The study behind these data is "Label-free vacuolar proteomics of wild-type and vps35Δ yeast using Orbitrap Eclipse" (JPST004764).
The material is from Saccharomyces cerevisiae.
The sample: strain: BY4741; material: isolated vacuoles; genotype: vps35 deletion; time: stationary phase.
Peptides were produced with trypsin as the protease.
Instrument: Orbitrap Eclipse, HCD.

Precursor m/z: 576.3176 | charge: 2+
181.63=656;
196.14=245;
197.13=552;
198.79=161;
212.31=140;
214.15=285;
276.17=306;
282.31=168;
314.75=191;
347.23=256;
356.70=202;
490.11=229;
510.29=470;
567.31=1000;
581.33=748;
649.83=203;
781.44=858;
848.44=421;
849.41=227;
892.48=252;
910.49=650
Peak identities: [(347.23, "y3"), (510.29, "y4"), (581.33, "y5"), (781.44, "y7"), (910.49, "y8"), (892.48, "y8-H2O"), (214.15, "a2"), (567.31, "prec-H2O++")]
Possible peptides:
1. QLESIAYSLK [99%]
Elemental formula: C52H86N12O17
Precursor mass error: -2.4 ppm
Cleavages seen: 5 of 9
Observed mass: 1150.621 Da